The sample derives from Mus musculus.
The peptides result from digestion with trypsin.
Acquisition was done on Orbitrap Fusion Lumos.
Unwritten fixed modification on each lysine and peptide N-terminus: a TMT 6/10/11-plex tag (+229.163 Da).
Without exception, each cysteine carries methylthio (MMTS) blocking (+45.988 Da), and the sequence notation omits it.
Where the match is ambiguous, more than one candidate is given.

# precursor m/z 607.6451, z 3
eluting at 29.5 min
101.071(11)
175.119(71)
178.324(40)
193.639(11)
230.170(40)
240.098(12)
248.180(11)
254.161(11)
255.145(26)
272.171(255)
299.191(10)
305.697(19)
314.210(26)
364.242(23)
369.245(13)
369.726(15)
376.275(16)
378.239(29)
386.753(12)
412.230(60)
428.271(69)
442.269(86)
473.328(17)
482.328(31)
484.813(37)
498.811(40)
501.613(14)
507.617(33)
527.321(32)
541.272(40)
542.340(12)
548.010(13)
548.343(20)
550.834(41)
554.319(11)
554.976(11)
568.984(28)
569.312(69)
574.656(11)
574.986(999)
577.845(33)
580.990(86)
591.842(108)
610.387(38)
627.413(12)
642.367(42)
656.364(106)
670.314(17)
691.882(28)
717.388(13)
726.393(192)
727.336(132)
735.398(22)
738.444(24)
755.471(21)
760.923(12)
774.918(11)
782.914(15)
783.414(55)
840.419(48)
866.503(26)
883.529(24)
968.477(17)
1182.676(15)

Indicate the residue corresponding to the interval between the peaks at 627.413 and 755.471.
A gap of 128.058 fits glutamine (Q), residue mass 128.059.

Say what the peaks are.
| m/z | ion |
|---|---|
| 101.071 | Imm-Q |
| 175.119 | y1 |
| 193.639 | b1++ |
| 230.170 | whole tag |
| 254.161 | y2-H2O |
| 255.145 | y2-NH3 |
| 272.171 | y2 |
| 305.697 | b3-NH3++ |
| 314.210 | b3++ |
| 369.726 | b4-NH3++ |
| 378.239 | b4++ |
| 412.230 | y4-H3PO4 |
| 442.269 | b5++ |
| 482.328 | b2-NH3 |
| 498.811 | b6++ |
| 527.321 | b7++ |
| 541.272 | y5-H3PO4 |
| 574.986 | precursor-H3PO4+++ |
| 591.842 | b8++ |
| 610.387 | b3-NH3 |
| 627.413 | b3 |
| 656.364 | b9++ |
| 670.314 | y6-H3PO4 |
| 691.882 | b10++ |
| 726.393 | b11-H3PO4++ |
| 727.336 | y7-H3PO4 |
| 738.444 | b4-NH3 |
| 755.471 | b4 |
| 774.918 | b12-H3PO4++ |
| 840.419 | y8-H3PO4 |
| 866.503 | b5-NH3 |
| 883.529 | b5 |
| 968.477 | y9-H3PO4 |
| 1182.676 | b8 |

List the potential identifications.
RIQQQLGEEAS(ph)PR (prob. 99%)

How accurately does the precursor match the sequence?
The mass error is -0.5 ppm, as the calculated m/z is 607.6454.

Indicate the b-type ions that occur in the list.
b1, b3, b4, b5, b6, b7, b8, b9 and b10.